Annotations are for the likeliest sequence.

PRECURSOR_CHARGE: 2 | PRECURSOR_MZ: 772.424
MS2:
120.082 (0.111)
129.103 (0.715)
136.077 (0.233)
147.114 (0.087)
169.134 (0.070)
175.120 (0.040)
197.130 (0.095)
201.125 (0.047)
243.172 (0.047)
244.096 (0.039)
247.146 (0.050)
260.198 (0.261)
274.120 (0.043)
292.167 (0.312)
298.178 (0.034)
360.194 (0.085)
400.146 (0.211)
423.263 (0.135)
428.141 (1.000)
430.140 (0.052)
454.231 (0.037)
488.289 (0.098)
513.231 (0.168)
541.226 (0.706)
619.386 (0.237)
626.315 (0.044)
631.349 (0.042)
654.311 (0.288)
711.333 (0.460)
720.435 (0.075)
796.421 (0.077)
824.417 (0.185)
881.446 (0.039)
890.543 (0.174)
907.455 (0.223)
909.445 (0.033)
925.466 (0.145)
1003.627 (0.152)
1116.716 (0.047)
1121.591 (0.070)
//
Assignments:
y2	260.198
y3	423.263
y5	619.386
y6	720.435
y8	890.543
y9	1003.627
y10	1116.716
b3	428.141
b4	541.226
b5	654.311
b6	711.333
b7	824.417
b8	925.466
b10	1121.591
y2-NH3	243.172
b8-H2O	907.455
b8-H2O++	454.231
a3	400.146
a4	513.231
a5	626.315
a7	796.421
int(PV-CO)	169.134
int(PV)	197.130
int(YK)	292.167
int(TPV)	298.178
int(PVY)	360.194
int(PVYK)	488.289
imm(F)	120.082
imm(Y)	136.077
Ranked matches:
* C(pyrocam)FHLLGITPVYKI, 50%
* C(pyrocam)FHLLGITPVYKL, 25%
I/L variants: identical fragment masses.

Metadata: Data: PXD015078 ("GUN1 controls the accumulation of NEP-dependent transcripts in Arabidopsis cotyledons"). The sample was prepared from Arabidopsis thaliana. Conditions of this sample: strain: Col-0; genotype: wild type; material: seedlings (cotyledons); treatment: lincomycin; time: 6 days after sowing; extract: soluble protein fraction. Protease for the digest: trypsin. The instrument in this experiment was Q Exactive.